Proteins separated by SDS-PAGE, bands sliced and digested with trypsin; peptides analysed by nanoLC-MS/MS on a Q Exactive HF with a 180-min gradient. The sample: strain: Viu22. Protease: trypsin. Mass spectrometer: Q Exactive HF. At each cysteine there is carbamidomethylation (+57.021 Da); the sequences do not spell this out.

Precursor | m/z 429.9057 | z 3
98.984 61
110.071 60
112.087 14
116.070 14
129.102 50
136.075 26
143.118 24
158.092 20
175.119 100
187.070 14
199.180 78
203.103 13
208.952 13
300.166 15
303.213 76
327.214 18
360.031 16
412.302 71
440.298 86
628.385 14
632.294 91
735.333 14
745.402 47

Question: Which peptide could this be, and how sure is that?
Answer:
1. RIGLLSDDDKR: high

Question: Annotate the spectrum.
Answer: imm. R-NH3 112.087, y1-NH3 158.092, y1 175.119, y2 303.213, b3 327.214, a4 412.302, b4 440.298, y6 735.333

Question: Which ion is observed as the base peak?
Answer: m/z 175.119, ion y1, the last residue (R), charge 1+.

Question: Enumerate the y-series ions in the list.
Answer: y1, y2 and y6.